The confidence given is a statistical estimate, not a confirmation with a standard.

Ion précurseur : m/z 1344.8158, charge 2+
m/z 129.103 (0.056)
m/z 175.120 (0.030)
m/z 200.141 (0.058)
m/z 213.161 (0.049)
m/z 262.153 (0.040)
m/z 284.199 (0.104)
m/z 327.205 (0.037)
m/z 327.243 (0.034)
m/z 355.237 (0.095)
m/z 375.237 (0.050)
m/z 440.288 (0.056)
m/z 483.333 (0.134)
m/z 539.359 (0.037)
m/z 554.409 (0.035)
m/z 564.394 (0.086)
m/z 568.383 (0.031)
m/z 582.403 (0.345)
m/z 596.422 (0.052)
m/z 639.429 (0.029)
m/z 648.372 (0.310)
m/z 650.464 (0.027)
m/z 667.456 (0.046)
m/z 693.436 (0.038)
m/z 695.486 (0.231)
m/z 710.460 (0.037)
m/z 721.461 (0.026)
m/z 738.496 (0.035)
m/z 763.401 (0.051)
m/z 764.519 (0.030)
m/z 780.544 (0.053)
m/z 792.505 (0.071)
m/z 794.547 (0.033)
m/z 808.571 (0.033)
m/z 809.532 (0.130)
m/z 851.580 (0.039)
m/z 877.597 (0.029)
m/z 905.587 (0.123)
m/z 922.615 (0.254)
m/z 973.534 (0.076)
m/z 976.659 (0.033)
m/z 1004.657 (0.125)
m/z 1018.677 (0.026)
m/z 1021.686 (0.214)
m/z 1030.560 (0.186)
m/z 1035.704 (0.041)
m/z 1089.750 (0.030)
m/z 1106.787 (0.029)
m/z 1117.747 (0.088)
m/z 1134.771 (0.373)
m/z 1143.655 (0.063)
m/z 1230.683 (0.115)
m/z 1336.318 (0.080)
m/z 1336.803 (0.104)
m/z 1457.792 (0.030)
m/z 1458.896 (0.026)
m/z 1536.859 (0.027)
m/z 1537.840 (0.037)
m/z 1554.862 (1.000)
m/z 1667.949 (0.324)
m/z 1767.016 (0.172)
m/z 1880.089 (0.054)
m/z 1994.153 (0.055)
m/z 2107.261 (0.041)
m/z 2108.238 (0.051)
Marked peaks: 1554.862 [y15+]; 1134.771 [b11+]; 582.403 [b6+]; 1667.949 [y16+]; 648.372 [y6+]; 922.615 [b9+]; 695.486 [b7+]; 1021.686 [b10+]; 1030.560 [y10+]; 1767.016 [y17+]; 483.333 [b5+]; 809.532 [b8+]; 1004.657 [b10-NH3+]; 905.587 [b9-NH3+]; 1230.683 [y12+]; 284.199 [b3+]; 355.237 [b4+]; 1117.747 [b11-NH3+]; 564.394 [b6-H2O+]; 973.534 [y9+]; 792.505 [b8-NH3+]; 1143.655 [y11+]; 200.141 [internal AK]; 440.288 [internal VLNL]; 1994.153 [y19+]; 1880.089 [y18+]; 763.401 [y7+]; 375.237 [y3+]; 213.161 [b2+]; 262.153 [y2+]; 1537.840 [y15-NH3+]; 327.205 [internal VLN]; 554.409 [a6+]; 327.243 [a4+]; 175.120 [y1+]; 1536.859 [y15-H2O+]; 721.461 [b14-NH3++]
First choice: VLAAKVLNLVLPNLSLGPIDSSVLSR (prob. 99%)
Mods: none; Elemental formula: C122H214N32O35; Error: +8.2 ppm; Bonds covered: 19 of 25; Organism: Homo sapiens; Observed mass: 2687.617 Da; Stretches of unproven order: V1-L2, P12-L14, P18-I19, S21-V23

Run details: Source species: Homo sapiens. Digested with trypsin. Method used for fragmentation: HCD.